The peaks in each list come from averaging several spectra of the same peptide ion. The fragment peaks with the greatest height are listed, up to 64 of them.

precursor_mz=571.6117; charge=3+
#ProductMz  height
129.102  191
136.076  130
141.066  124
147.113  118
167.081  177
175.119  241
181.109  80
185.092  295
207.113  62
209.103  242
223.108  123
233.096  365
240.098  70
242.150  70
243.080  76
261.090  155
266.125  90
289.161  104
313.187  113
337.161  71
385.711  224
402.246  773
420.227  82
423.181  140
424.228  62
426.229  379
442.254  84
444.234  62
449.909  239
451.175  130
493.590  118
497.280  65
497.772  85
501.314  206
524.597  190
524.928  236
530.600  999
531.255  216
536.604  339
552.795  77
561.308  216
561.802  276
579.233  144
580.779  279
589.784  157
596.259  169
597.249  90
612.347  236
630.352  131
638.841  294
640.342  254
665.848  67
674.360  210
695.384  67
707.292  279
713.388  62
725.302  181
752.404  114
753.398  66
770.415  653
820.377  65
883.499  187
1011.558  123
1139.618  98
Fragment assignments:
175.12 → y1
289.16 → y2
402.25 → y3
501.31 → y4
630.35 → y5
261.09 → b2
597.25 → b5
725.30 → b6
612.35 → y5-H2O
243.08 → b2-H2O
451.18 → b4-H2O
579.23 → b5-H2O
707.29 → b6-H2O
820.38 → b7-H2O
233.10 → a2
337.16 → int AHQ
Candidates:
#1 EMAHQQIGM(cam)EVLNR [99%]
Molecular formula: C70H117N23O23S2 | Protein: Translation initiation factor IF-3 (infC, P0A707) | Protein's organism: Escherichia coli

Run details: Species sampled: Escherichia coli. Ion dissociation was performed by HCD.